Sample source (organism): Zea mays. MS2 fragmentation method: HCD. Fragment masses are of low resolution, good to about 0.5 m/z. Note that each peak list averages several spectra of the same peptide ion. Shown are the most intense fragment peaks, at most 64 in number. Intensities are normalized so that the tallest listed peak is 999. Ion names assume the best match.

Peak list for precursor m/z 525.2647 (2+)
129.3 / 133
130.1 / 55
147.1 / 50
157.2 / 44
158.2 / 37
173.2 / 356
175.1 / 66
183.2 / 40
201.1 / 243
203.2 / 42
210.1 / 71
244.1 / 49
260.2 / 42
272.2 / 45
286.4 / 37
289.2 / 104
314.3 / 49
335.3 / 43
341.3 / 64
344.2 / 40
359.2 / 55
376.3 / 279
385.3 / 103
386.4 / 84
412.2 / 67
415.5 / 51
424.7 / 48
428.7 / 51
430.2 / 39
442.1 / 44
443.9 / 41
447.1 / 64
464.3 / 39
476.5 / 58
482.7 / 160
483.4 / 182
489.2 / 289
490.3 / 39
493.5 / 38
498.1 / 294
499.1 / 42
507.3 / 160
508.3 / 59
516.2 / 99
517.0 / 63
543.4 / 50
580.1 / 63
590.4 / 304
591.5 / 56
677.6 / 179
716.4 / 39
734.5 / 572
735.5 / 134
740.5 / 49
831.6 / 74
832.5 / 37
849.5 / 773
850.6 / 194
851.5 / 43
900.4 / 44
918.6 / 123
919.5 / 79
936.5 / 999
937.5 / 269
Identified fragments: 175.1 [y1 +R] | 289.2 [y3 +GG] | 376.3 [y4 +S] | 489.2 [y5 +I] | 590.4 [y6 +T] | 677.6 [y7 +S] | 734.5 [y8 +G] | 849.5 [y9 +D] | 936.5 [y10 +S] | 201.1 [b2 +IS] | 157.2 [y1-H2O] | 272.2 [y3-NH3] | 716.4 [y8-H2O] | 918.6 [y10-H2O] | 183.2 [b2-H2O] | 543.4 [b6-H2O] | 173.2 [a2] | 516.2 [prec-H2O^2+] | 490.3 [y5 13C] | 591.5 [y6 13C] | 735.5 [y8 13C] | 850.6 [y9 13C] | 937.5 [y10 13C]
Top hit: ISDGSTISGGR
Match probability: 0.99
Calculated monoisotopic mass: 1048.5149 Da
Backbone bonds with an ion: 9 of 10
Stretches of unproven order: none